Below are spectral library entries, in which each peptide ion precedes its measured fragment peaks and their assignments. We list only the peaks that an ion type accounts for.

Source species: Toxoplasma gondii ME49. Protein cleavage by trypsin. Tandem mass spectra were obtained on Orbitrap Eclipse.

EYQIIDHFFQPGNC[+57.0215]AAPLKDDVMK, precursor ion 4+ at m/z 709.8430
120.0806: 19 immonium F
129.1019: 10 y1-H2O
136.0755: 20 immonium Y
147.1127: 12 y1
253.0935: 12 int DH
265.1187: 46 a2
269.1248: 16 int PGN
275.1030: 24 b2-H2O
278.1534: 15 y2
292.1295: 10 int YQ
366.1780: 10 int IDH
377.2225: 11 y3
403.1618: 75 b3-H2O
421.1735: 10 b3
473.2588: 22 y8^2+
492.2511: 10 y4
505.9153: 11 y14^3+
508.7768: 10 y9^2+
513.2464: 9 int IDHF
571.2322: 15 int PGNC[+57.0215]AA
607.2783: 12 y5
668.3631: 17 int PLKDDV
735.3724: 14 y6
758.3699: 100 y14^2+
813.8886: 15 y15-NH3^2+
945.5076: 88 y8
1016.5450: 31 y9
1028.4844: 17 b8-H2O
1087.5820: 16 y10
1175.5513: 17 b9-H2O
1247.6093: 9 y11
Confidence: 99%

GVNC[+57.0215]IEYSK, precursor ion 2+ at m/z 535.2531
84.0443: 8 immonium E-H2O
84.0803: 18 immonium K-NH3
86.0960: 22 immonium L/I
102.0548: 9 immonium E
129.1018: 100 a2
130.0856: 9 y1-NH3
147.1124: 20 y1
157.0963: 18 b2
234.1441: 9 y2
243.1354: 8 int IE
275.0806: 12 int NC[+57.0215]
397.2083: 17 y3
526.2509: 23 y4
639.3331: 24 y5
799.3671: 19 y6
896.3839: 10 y7-NH3
913.4061: 45 y7
Confidence: 99%